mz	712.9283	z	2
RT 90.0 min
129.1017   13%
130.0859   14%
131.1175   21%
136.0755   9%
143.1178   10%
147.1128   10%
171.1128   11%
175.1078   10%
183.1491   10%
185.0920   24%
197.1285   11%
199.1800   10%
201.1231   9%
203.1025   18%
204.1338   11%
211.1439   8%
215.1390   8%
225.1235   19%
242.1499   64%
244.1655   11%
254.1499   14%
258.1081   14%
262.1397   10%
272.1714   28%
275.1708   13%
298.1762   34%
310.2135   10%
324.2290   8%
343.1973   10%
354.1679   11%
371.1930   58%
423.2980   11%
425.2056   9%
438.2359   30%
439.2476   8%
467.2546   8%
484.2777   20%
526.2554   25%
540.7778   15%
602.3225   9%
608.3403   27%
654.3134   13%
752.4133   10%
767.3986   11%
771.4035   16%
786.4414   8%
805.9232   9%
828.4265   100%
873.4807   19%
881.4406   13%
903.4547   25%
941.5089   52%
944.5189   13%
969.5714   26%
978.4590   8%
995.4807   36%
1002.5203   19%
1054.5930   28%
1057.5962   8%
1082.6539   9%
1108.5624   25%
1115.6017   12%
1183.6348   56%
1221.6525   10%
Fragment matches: y1-H2O at 129.1017 | y1-NH3 at 130.0859 | y1 at 147.1128 | b2 at 201.1231 | y2 at 244.1655 | b3-H2O at 254.1499 | b4 at 343.1973 | y9 at 969.5714 | y10 at 1082.6539
Candidates:
1. VTAALGVQSLQLPK, 0.90
Chemical formula: C64H113N17O19
Calculated monoisotopic mass: 1423.8399 Da
Cleavages seen: 5 of 13
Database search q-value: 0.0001
Protein match: Uncharacterized protein Rv2079 (Rv2079, P9WLK7)
Taxon: Mycobacterium tuberculosis
Neutral mass: 1423.842 Da
Order taken from the database: V1-T2, G6-L12
Apparently also in the isolation window: LQELIGYGLYAGK [z=2] - y2 at 204.1338 | b2 at 242.1499 | y3 at 275.1708 | b3 at 371.1930 | y4 at 438.2359 | b4 at 484.2777 | y6 at 608.3403 | y7 at 771.4035 | y8 at 828.4265 | y9 at 941.5089 | y10 at 1054.5930 | y11 at 1183.6348 | b11 at 1221.6525

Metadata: Sample organism: Mycobacterium tuberculosis H37Rv. Enzymatic digestion was performed using trypsin. Note that the instrument was Orbitrap Eclipse.